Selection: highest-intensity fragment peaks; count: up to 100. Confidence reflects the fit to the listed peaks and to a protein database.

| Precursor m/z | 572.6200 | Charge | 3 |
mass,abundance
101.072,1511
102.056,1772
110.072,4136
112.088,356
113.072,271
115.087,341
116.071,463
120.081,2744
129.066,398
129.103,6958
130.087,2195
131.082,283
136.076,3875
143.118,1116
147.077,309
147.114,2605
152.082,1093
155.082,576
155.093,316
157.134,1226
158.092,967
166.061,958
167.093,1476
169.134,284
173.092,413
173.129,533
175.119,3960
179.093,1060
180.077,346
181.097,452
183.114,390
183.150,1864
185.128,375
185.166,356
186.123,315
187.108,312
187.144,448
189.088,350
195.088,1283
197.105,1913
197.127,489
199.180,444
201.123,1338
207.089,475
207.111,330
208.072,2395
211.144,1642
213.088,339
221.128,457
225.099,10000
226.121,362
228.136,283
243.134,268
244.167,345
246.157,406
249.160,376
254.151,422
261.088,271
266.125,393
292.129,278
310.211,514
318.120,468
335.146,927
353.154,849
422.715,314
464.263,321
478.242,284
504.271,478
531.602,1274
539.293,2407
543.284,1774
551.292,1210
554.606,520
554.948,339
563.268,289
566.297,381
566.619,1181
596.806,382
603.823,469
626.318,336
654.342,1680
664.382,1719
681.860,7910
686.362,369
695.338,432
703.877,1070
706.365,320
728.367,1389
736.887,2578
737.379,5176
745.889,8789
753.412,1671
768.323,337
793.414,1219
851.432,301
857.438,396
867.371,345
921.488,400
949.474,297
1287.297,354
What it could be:
1) SHQGLDRQELSFAAR via the M+1 peak 0.90
Chemical formula: C72H115N25O24
Monoisotopic mass: 1713.8547 Da
Explained intensity: 56%
Source protein: Fatty acid synthase (FASN, P49327)
Location: 2407-2421
Residues the ladder does not order: G4-L5, F12-A13
Peaks accounted for: immonium Q 101.072 | immonium E 102.056 | immonium H 110.072 | immonium R-NH3 112.088 | immonium F 120.081 | y1-NH3+ 158.092 | int LS-CO 173.129 | y1+ 175.119 | int LS-H2O 183.114 | a2+ 197.105 | int LS 201.123 | b2-H2O+ 207.089 | b2+ 225.099 | int EL 243.134 | y2+ 246.157 | int HQ 266.125 | b3-H2O+ 335.146 | b3+ 353.154 | y4+ 464.263 | y9++ 539.293 | y14+++ 543.284 | y5+ 551.292 | precursor-H2O+++ 566.297 | precursor-NH3+++ 566.619 | y10++ 596.806 | b11++ 626.318 | y6+ 664.382 | y12++ 681.860 | y13-H2O++ 736.887 | y13-NH3++ 737.379 | y13++ 745.889 | y7+ 793.414 | y8+ 921.488

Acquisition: This one is from Homo sapiens. The sample: material: peripheral blood mononuclear cells; treatment: inflammatory stimulation plus dexamethasone; extract: cytoplasmic proteins. The digest was prepared with trypsin. Frag. method: HCD.